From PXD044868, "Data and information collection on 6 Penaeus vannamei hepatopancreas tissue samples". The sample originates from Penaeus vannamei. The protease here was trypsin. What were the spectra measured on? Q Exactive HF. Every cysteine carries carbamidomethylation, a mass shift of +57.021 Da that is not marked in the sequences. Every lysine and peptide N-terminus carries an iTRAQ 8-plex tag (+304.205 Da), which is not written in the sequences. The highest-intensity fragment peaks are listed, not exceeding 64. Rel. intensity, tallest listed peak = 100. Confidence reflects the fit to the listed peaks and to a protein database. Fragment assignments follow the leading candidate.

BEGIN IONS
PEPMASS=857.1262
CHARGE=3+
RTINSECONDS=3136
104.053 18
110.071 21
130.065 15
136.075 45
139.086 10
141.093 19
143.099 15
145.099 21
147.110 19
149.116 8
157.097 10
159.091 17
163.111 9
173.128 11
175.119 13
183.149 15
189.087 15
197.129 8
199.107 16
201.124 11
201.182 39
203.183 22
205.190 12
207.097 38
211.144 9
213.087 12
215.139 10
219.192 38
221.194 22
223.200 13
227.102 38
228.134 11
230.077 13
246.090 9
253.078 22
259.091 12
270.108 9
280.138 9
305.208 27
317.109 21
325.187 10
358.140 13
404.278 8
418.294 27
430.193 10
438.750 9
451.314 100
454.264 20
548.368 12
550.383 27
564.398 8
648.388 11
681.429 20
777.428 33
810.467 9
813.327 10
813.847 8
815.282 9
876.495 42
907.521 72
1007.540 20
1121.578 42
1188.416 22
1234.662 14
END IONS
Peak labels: 451.314 [y1] | 550.383 [y2] | 681.429 [y3] | 810.467 [y4] | 907.521 [y5] | 454.264 [y5^2+] | 418.294 [b1] | 648.388 [b3] | 777.428 [b4] | 876.495 [b5] | 1007.540 [b6] | 1121.578 [b7] | 1234.662 [b8] | 325.187 [internal-NIP] | 358.140 [internal-PEM] | 104.053 [imm(M)]
Potential peptides: {"LTEEVMNISNNIPEMVK": 0.99}
Mods: only the fixed ones; Error: -7.2 ppm; Species: Penaeus vannamei; Neutral mass: 2568.357 Da; Residues the ladder does not order: T2-E3, S9-I12